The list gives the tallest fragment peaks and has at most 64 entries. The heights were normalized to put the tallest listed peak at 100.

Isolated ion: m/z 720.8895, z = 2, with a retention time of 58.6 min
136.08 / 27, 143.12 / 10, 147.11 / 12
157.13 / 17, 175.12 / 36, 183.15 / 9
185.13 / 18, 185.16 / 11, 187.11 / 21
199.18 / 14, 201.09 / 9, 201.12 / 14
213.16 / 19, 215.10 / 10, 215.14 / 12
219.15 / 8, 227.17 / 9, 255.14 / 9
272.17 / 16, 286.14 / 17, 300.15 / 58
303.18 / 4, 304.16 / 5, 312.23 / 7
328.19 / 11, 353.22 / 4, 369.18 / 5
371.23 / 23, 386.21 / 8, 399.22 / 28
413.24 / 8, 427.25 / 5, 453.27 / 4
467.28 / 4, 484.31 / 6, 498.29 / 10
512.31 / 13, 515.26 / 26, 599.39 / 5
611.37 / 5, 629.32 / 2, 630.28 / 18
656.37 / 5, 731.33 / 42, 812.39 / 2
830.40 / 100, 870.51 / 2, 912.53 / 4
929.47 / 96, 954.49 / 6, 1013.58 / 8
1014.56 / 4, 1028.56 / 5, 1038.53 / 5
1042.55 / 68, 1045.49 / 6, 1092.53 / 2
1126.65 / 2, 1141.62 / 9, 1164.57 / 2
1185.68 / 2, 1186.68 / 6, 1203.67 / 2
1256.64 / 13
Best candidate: LADVLVVTDENPR, high
PTMs: none; Error: +1.7 ppm; Explained intensity: 77%; Bond coverage: 11 of 12; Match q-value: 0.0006; Neutral mass: 1439.764 Da
Identified fragments: a(2)+ = 157.13, y(1)+ = 175.12, b(2)+ = 185.13, int VL-CO = 185.16, int DV-CO = 187.11, int VT = 201.12, int VL = 213.16, int DV = 215.10, y(2)-NH3+ = 255.14, y(2)+ = 272.17, int ADV = 286.14, b(3)+ = 300.15, int VLV = 312.23, int DVL = 328.19, y(3)-NH3+ = 369.18, a(4)+ = 371.23, y(3)+ = 386.21, b(4)+ = 399.22, int DVLV = 427.25, a(5)+ = 484.31, b(5)+ = 512.31, y(4)+ = 515.26, b(6)+ = 611.37, y(5)+ = 630.28, y(6)+ = 731.33, y(7)-H2O+ = 812.39, y(7)+ = 830.40, y(8)+ = 929.47, y(9)+ = 1042.55, y(10)+ = 1141.62, y(11)+ = 1256.64

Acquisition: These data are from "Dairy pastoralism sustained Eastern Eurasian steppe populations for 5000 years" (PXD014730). Ancient dental calculus from individuals at archaeological sites in the Eastern Eurasian steppe was analysed by shotgun proteomics to detect dietary milk proteins. The aim was to date the onset of ruminant and horse dairying across about 5000 years. Recorded for this sample: organism: Homo sapiens (ancient); material: dental calculus; extract: demineralized, SP3 protein extraction. Proteins were cut into peptides with trypsin. Acquisition was done on Q Exactive.